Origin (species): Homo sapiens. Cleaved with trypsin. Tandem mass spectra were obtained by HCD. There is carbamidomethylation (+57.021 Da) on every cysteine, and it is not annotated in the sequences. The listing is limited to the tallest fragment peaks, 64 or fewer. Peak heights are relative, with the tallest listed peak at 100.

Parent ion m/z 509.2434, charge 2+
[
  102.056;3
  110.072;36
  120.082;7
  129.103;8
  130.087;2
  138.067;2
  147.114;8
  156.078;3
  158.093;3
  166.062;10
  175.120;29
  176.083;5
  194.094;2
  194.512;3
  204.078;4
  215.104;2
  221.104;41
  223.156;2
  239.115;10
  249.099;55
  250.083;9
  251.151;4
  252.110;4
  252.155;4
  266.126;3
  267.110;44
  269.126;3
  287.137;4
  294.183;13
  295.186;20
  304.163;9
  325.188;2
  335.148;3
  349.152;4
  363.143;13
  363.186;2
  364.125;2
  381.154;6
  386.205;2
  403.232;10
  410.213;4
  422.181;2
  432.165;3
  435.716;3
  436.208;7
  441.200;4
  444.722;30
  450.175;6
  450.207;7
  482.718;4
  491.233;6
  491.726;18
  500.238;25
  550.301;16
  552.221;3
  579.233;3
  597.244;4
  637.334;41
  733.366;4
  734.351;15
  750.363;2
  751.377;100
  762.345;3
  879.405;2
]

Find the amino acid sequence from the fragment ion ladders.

The neutral mass is 1016.472 Da for the 2+ precursor at m/z 509.2434.

y-ion series, C-terminus onward, starting at 19.018 (water plus a proton):
y1 175.120: +156.102 = R
y2 304.163: +129.043 = E
y3 403.232: +99.069 = V
y4 550.301: +147.069 = F
y5 637.334: +87.033 = S
y6 751.377: +114.043 = N
From the end of the y ladder to the whole peptide (MH+): 266.10 = tentatively E + H, order unknown

With a proton (1.007) as the starting point, the b ladder from the N-terminus reads:
b2 267.110: +266.103 = tentatively E + H, order unknown
b3 381.154: +114.044 = N

Together the steps give [266.103 Da]NSFVER, with each open stretch written as its mass.

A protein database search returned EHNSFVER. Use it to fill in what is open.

Gap 266.103 -> EH (266.102)
Peptide mass: 1016.468 Da (calculated).

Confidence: firm, 99%
Labelled peaks:
102.056 → a1
110.072 → immonium H
120.082 → immonium F
158.093 → y1-NH3
175.120 → y1
239.115 → a2
249.099 → b2-H2O
252.110 → internal HN
267.110 → b2
287.137 → y2-NH3
304.163 → y2
349.152 → b6-NH3 2+
363.143 → b3-H2O
364.125 → b3-NH3
381.154 → b3
386.205 → y3-NH3
403.232 → y3
435.716 → y7-H2O 2+
436.208 → y7-NH3 2+
444.722 → y7 2+
450.175 → b4-H2O
500.238 → parent-H2O 2+
550.301 → y4
597.244 → b5-H2O
637.334 → y5
733.366 → y6-H2O
734.351 → y6-NH3
751.377 → y6